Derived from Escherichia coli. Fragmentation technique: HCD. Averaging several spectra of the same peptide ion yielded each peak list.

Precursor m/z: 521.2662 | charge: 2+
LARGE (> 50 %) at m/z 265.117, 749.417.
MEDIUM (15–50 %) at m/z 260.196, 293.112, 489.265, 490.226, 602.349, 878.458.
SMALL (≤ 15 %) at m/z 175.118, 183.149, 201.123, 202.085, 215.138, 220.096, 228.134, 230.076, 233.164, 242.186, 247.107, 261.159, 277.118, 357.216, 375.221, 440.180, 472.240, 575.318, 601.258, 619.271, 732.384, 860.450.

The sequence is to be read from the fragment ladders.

Converting the precursor at m/z 521.2662 (2+) to neutral mass gives 1040.518 Da.

From a start of water plus a proton (19.018), the y ions read from the C-terminal end:
y2 260.196: +241.178 = a mass that would fit K + L/I
y3 375.221: +115.025 = D
y4 489.265: +114.044 = N
y5 602.349: +113.084 = L/I
y6 749.417: +147.068 = F
y7 878.458: +129.041 = E
The last y ion falls 163.07 short of MH+, which corresponds to Y

Beginning at a proton (1.007), read the b ions from the N-terminus:
b2 293.112: +292.105 = a mass that would fit E + Y
b3 440.180: +147.068 = F

What the steps support is YEFLND[241.178]; they leave the rest open. L is written for L/I.

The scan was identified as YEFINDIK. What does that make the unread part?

IK accounts for the 241.178 gap (calc. 241.179).
Calculated mass 1040.518 Da; observed 1040.518 Da.

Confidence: 99%
Annotated peaks: 202.085 is int. ND-CO | 228.134 is int. IN | 230.076 is int. ND | 233.164 is int. FI-CO | 242.186 is y2-H2O | 260.196 is y2 | 261.159 is int. FI | 265.117 is a2 | 277.118 is int. EF | 293.112 is b2 | 357.216 is y3-H2O | 375.221 is y3 | 440.180 is b3 | 472.240 is y4-NH3 | 489.265 is y4 | 490.226 is int. FIND | 602.349 is y5 | 732.384 is y6-NH3 | 749.417 is y6 | 860.450 is y7-H2O | 878.458 is y7